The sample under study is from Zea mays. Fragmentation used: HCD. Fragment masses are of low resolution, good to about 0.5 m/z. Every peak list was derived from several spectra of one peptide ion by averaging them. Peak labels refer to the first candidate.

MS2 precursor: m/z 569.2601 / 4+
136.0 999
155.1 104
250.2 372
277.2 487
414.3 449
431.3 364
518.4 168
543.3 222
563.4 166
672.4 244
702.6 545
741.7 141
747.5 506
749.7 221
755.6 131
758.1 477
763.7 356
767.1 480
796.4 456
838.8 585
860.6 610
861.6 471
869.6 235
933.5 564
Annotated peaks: 136.0 = imm. Y, 414.3 = b3, 702.6 = y11^2, 767.1 = y12^2, 796.4 = y7, 933.5 = y8
Candidates, best first:
1. HYLQEAEWFHHGC[+57.0215]TPSFK	good, 90%
Theoretical neutral mass: 2273.0113 Da
Backbone bonds with an ion: 5 of 17
Residues the ladder does not order: H1-L3, Q4-A6, W8-H10, G12-K18